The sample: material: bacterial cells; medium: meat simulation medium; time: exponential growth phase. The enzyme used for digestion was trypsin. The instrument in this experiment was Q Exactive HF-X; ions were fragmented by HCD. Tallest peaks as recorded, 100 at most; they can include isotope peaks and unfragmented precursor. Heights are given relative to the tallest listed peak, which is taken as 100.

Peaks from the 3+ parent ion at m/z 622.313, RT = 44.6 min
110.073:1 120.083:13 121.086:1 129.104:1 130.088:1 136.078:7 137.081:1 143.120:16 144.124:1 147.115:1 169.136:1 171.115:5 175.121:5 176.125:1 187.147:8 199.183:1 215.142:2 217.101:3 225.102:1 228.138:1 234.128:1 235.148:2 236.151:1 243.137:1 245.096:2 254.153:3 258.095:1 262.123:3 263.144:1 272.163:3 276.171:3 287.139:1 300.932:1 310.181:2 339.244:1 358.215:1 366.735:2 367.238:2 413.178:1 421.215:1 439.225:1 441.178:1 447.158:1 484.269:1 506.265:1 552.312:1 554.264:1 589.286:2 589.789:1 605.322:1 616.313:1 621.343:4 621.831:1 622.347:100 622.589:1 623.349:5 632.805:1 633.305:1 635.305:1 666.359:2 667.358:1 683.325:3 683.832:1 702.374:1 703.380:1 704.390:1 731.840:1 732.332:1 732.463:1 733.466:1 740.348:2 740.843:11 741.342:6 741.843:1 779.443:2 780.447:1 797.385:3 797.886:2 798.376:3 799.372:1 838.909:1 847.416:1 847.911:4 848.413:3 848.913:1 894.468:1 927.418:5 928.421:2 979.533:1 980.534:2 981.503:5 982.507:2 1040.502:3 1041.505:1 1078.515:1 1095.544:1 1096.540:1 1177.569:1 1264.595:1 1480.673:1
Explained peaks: y1 175.121 | y2 276.171 | y4 506.265 | y5 635.305 | y6 798.376 | y7 927.418 | y8 1040.502 | y9 1177.569 | y9++ 589.286 | y10 1264.595 | y10++ 632.805 | y11++ 683.325 | y12 1480.673 | y12++ 740.843 | y13++ 797.385 | y14++ 847.911 | b2 171.115 | b3 272.163 | y12-H2O++ 731.840 | y12-NH3++ 732.332 | y14-H2O++ 838.909 | b3-H2O 254.153 | b4-H2O 367.238 | a2 143.120 | precursor-H2O+++ 616.313 | int(IT-CO) 187.147 | int(IT) 215.142 | int(SH) 225.102 | int(IE) 243.137 | int(N(deam)TSH) 441.178 | immonium H 110.073 | immonium Y 136.078 | immonium Y M+1 137.081 | a2 M+1 144.124 | y1 M+1 176.125 | y9++ M+1 589.789 | y10++ M+1 633.305 | y11++ M+1 683.832 | y12++ M+1 741.342 | y12++ M+2 741.843 | y13++ M+1 797.886 | y6 M+1 799.372 | y14++ M+1 848.413 | y14++ M+2 848.913 | y7 M+1 928.421 | y8 M+1 1041.505
Putative peptide: GITIN(deam)TSHIEYETETR
Confidence: 0.99
PTMs: deamidation on N5; Molecular formula: C79H125N21O31; Matched intensity: 40%; Bonds covered: 13 of 15; From protein: Elongation factor Tu (tuf, A0A2R7ZTT3); Position in protein: 60-75; Order not shown by the fragments: G1-I2, T13-E14